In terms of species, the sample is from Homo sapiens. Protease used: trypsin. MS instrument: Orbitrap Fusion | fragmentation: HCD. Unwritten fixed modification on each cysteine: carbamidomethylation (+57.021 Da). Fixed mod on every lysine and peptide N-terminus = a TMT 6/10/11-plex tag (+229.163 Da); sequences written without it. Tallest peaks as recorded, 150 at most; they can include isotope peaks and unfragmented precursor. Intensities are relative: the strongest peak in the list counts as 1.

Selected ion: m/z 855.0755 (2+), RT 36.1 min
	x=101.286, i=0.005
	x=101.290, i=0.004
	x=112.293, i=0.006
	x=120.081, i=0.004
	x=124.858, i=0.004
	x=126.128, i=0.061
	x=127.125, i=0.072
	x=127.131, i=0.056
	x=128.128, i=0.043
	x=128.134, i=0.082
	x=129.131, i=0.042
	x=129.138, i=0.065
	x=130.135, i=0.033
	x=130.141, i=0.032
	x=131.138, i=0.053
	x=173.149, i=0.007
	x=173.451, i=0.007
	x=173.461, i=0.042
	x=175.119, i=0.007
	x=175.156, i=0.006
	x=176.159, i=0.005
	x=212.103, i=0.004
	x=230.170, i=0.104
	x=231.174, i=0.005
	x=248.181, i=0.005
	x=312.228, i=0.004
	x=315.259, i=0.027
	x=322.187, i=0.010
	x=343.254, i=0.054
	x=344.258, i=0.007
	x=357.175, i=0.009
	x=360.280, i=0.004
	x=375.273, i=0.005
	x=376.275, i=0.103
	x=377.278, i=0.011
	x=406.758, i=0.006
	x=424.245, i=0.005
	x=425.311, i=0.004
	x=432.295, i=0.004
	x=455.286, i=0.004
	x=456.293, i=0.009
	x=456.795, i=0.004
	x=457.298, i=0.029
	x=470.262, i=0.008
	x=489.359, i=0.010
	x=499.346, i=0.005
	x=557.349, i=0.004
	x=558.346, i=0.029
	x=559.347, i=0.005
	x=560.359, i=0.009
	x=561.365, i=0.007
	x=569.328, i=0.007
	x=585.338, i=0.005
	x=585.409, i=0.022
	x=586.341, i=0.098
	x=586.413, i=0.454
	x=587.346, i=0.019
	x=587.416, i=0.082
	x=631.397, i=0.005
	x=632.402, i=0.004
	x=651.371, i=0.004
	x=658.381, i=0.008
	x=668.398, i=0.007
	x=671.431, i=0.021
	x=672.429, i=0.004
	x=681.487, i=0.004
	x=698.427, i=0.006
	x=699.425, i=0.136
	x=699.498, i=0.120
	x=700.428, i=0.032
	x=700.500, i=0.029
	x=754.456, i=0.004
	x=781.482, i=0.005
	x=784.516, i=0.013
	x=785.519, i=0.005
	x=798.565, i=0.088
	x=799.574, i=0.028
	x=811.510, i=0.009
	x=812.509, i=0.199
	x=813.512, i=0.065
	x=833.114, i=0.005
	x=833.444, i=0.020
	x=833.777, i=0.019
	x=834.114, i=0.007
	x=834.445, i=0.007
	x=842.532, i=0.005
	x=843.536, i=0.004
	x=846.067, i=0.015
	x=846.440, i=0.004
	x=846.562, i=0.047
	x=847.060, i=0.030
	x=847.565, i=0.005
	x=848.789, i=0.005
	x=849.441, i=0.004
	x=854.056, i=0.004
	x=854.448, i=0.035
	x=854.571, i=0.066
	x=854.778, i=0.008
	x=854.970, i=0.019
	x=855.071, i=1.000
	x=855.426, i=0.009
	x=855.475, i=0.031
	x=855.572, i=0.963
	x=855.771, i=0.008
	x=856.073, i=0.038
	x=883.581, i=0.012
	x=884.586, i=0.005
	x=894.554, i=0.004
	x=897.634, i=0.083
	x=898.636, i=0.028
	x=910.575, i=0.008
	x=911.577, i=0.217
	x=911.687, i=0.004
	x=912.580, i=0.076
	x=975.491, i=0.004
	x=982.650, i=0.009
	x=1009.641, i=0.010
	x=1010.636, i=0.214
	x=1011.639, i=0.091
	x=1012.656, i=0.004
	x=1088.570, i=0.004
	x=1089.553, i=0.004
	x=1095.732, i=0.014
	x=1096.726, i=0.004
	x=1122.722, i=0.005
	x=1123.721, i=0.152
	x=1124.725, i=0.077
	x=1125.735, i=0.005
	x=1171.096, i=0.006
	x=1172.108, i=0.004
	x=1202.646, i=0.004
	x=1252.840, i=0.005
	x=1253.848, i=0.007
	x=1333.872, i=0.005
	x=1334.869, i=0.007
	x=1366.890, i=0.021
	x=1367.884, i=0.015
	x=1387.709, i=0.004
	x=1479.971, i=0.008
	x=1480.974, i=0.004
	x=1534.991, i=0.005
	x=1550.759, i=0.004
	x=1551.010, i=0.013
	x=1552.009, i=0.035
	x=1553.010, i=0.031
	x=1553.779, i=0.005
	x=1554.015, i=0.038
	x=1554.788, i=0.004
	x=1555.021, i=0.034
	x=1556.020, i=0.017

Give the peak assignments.
376.275 (y1) | 489.359 (y2) | 586.413 (y3) | 699.498 (y4) | 798.565 (y5) | 897.634 (y6) | 1252.840 (y9) | 1366.890 (y10) | 343.254 (b1) | 457.298 (b2) | 586.341 (b3) | 699.425 (b4) | 812.509 (b5) | 911.577 (b6) | 1123.721 (b8) | 1333.872 (b10) | 681.487 (y4-H2O) | 894.554 (b6-NH3) | 315.259 (a1) | 558.346 (a3) | 671.431 (a4) | 784.516 (a5) | 883.581 (a6) | 1095.732 (a8) | 846.067 (prec-H2O++) | 846.562 (prec-NH3++) | 855.071 (prec++) | 312.228 (LVV internal) | 357.175 (NEL internal) | 425.311 (LLVV internal) | 455.286 (ELLV internal) | 470.262 (NELL internal) | 230.170 (tag ion) | 126.128 (tag reporter) | 127.125 (tag reporter) | 127.131 (tag reporter) | 128.128 (tag reporter) | 128.134 (tag reporter) | 129.131 (tag reporter) | 129.138 (tag reporter) | 130.135 (tag reporter) | 130.141 (tag reporter) | 131.138 (tag reporter) | 231.174 (tag ion 13C) | 344.258 (b1 13C) | 377.278 (y1 13C) | 559.347 (a3 13C) | 587.346 (b3 13C) | 587.416 (y3 13C) | 672.429 (a4 13C) | 700.428 (b4 13C) | 700.500 (y4 13C) | 785.519 (a5 13C) | 799.574 (y5 13C) | 813.512 (b5 13C) | 847.060 (prec-NH3++ 13C) | 847.565 (prec-NH3++ 13C2) | 855.572 (prec++ 13C) | 856.073 (prec++ 13C2) | 884.586 (a6 13C) | 898.636 (y6 13C) | 912.580 (b6 13C) | 1124.725 (b8 13C) | 1125.735 (b8 13C2) | 1253.848 (y9 13C) | 1334.869 (b10 13C) | 1367.884 (y10 13C)

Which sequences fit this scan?
  LNELLVVIPLK: very strong

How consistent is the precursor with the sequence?
theoretical_mz=855.0707; error=+5.6 ppm.